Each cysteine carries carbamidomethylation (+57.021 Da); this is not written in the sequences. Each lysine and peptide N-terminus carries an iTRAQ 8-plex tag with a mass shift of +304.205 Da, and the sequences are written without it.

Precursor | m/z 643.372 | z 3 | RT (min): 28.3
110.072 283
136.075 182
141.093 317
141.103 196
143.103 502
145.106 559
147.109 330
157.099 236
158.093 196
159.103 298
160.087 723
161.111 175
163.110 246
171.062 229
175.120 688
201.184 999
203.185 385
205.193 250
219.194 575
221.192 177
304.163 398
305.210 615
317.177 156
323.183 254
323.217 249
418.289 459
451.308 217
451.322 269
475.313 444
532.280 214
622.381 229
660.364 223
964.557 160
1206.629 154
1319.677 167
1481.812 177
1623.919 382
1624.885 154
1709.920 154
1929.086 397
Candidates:
#1 IGFLNDKVEER: 0.99
PTMs: only the fixed ones
Theoretical neutral mass: 1927.0988 Da
Cleavages seen: 7 of 10
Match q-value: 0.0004
Source protein: 7-methylguanosine phosphate-specific 5'-nucleotidase (Nt5c3b, Q3UFY7)
Taxon: Mus musculus
Order not fixed by the main ion series: L4-D6, V8-E9
Fragment ions:
y1: 175.120
y2: 304.163
y4: 532.280
b1: 418.289
b2: 475.313
b3: 622.381
b6: 964.557
y1-17: 158.093

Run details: The specimen is from Mus musculus. Sample details: material: cultured fibroblast cells; time: 24 h treatment; medium: DMEM with 10% fetal bovine serum; mixed in run: normal NIH-3T3 and Ras-transformed NIH-3T3 cells treated with vehicle (DMSO), geldanamycin, PU-H71 or pochoxime A. Protease: trypsin. The instrument used was TripleTOF 5600.